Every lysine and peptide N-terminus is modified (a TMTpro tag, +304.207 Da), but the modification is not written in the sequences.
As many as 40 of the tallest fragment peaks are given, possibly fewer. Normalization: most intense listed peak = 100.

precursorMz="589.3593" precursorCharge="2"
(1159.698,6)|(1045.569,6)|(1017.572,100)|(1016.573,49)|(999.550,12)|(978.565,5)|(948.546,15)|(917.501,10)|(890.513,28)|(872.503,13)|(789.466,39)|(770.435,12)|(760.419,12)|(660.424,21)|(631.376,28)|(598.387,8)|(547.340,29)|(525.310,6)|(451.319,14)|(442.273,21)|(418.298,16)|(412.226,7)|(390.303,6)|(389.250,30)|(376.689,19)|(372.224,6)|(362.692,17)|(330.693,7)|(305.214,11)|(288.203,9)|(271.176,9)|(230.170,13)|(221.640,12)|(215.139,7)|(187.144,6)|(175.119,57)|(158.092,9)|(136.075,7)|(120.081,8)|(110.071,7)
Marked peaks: 175.12: y1, 288.20: y2, 389.25: y3, 631.38: y5, 760.42: y6, 418.30: b1, 547.34: b2, 660.42: b3, 789.47: b4, 890.51: b5, 158.09: y1-NH3, 271.18: y2-NH3, 372.22: y3-NH3, 872.50: b5-H2O, 390.30: a1, 187.14: internal TL-CO, 215.14: internal TL, 305.21: whole tag
Candidate: LELETLR
Probability correct: 0.99
Mods: only the fixed ones; Formula: C46[13C]7H93N11[15N]2O16; Intensity explained: 48%; Backbone bonds with an ion: 6 of 6; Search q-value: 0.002; Taxon: Mus musculus; Precursor neutral mass: 1176.704 Da; Order not fixed by the main ion series: none

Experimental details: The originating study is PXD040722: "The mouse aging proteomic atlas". Sample origin: Mus musculus. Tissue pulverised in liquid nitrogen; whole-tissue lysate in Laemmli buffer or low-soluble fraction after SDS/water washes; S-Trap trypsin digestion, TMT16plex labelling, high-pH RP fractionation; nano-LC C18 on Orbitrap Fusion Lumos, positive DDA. The sample: strain: C57BL/6J; genotype: wild type; mixed in run: ages 6, 15, 24 and 30 months. enzyme=trypsin. Spectra from Orbitrap Fusion Lumos.